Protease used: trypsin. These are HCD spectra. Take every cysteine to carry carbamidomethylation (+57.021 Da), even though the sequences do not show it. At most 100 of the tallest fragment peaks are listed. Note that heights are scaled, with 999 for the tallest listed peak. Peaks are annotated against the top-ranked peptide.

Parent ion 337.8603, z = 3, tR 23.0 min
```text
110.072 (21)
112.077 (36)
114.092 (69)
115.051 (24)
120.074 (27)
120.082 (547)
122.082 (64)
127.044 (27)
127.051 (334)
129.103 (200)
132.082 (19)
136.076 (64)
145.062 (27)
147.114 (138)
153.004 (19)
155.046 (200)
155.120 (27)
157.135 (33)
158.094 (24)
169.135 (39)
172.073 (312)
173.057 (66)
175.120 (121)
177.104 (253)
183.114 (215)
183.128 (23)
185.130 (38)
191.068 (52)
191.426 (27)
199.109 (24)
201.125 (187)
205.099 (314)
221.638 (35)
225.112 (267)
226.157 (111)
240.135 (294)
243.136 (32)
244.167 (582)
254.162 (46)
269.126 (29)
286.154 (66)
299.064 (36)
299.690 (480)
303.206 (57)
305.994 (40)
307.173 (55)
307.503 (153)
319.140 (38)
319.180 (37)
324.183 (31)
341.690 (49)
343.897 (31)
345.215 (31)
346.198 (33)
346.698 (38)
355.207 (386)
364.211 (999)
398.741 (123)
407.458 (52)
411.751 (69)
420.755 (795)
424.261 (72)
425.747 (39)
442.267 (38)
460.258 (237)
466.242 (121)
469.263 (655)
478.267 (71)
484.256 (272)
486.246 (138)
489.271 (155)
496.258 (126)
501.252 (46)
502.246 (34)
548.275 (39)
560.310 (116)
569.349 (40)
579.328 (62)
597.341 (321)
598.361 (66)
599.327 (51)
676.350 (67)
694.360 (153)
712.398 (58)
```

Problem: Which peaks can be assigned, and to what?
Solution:
y1	147.114
y2	244.167
y3	345.215
y4	442.267
y4^2	221.638
y5^2	299.690
y6^2	364.211
y7^2	420.755
b2	172.073
y1-H2O	129.103
y2-H2O	226.157
y4-H2O	424.261
y6-H2O^2	355.207
y7-H2O^2	411.751
y8-NH3^2	469.263
b2-NH3	155.046
int(PT)	199.109
int(LE)	243.136
int(RP)	254.162
int(ER)	286.154
int(ERPT)	484.256

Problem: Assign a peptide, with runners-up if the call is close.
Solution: GNLERPTPK
Assignment confidence: 0.99

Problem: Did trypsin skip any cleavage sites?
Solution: None were missed.

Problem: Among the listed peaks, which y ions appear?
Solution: y1, y2, y3, y4, y5, y6 and y7.

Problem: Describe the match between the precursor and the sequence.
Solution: Theoretical m/z = 337.8576, thus error = +8.1 ppm.

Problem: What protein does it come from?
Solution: Protein tyrosine phosphatase domain-containing protein 1 (PTPDC1, A2A3K4), residues 28 to 36.